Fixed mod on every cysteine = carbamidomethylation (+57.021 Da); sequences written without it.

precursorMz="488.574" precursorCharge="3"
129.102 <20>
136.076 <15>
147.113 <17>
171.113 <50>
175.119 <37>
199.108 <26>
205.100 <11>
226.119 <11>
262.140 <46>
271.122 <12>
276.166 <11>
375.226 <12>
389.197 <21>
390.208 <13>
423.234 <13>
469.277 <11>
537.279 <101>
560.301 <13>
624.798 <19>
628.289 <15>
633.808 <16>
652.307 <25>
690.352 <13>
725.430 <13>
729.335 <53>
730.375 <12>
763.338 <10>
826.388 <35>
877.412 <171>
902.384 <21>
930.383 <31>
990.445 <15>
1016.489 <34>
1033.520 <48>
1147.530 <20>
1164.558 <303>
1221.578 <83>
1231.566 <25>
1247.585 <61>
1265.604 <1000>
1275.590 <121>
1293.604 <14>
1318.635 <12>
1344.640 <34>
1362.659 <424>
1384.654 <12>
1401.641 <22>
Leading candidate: TPTMRPQDFNTR
Estimated confidence: 99%
PTMs: none
Backbone bonds with an ion: 10 of 11
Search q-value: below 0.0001
From protein: Uncharacterized protein (g.46380, A0A1B6GPX4)
Annotated peaks: 1265.604 y10+ | 1362.659 y11+ | 1164.558 y9+ | 877.412 y7+ | 537.279 y4+ | 1247.585 y10-H2O+ | 171.113 a2+ | 1033.520 y8+ | 175.119 y1+ | 1344.640 y11-H2O+ | 1016.489 y8-NH3+ | 199.108 b2+ | 652.307 y5+ | 389.197 int TMR | 1147.530 y9-NH3+ | 624.798 y10-NH3++ | 390.208 y3+ | 276.166 y2+ | 226.119 int PQ | 763.338 y6-NH3+

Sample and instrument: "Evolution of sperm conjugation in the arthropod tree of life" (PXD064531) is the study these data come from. Recorded for this sample: organism: Cuerna striata; material: spermatostyles (pooled from several males); extract: SDS-PAGE gel slice, in-gel tryptic digest; fraction: gel slice 3. Protease used: trypsin. Tandem mass spectra were obtained on Orbitrap Fusion Lumos.